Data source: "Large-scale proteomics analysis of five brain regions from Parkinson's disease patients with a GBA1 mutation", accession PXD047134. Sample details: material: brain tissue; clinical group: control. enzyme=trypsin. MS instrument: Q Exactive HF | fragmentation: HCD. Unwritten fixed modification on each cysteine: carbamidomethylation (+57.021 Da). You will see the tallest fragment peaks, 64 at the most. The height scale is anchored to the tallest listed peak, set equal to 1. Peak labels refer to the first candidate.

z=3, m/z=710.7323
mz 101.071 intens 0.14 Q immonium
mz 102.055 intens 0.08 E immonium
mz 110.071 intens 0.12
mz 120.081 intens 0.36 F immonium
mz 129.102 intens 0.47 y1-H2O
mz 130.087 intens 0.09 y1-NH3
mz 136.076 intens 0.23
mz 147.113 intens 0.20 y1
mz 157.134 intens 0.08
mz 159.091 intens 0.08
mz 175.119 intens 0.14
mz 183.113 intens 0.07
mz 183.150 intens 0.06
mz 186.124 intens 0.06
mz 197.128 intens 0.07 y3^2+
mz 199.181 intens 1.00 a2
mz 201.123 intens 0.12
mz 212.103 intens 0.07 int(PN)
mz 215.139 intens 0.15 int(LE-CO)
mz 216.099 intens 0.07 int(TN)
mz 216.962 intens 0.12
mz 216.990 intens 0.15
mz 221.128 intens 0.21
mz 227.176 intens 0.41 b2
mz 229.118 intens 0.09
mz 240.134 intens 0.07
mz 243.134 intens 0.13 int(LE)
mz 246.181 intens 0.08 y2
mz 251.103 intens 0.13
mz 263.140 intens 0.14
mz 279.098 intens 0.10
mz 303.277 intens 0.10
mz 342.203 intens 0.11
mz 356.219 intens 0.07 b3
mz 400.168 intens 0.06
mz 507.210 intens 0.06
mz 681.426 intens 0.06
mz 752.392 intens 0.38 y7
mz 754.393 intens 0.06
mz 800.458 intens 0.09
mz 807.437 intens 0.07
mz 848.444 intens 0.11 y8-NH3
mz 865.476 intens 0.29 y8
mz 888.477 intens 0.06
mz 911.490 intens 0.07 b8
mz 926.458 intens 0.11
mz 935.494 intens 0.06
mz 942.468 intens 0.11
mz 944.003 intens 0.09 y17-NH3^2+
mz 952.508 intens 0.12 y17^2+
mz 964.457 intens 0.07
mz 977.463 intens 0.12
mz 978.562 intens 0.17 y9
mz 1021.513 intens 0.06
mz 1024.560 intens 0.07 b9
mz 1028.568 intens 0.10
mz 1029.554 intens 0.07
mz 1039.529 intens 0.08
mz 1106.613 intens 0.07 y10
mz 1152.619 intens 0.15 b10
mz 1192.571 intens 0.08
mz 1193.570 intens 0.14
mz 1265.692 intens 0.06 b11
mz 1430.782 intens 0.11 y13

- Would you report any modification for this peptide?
  None to report.

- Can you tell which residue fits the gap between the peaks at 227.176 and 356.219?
  That is a gap of 129.043, so it matches glutamate (E) (residue mass 129.043).

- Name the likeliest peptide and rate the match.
  * LLESEKPNLQILGTNSFVK (99%)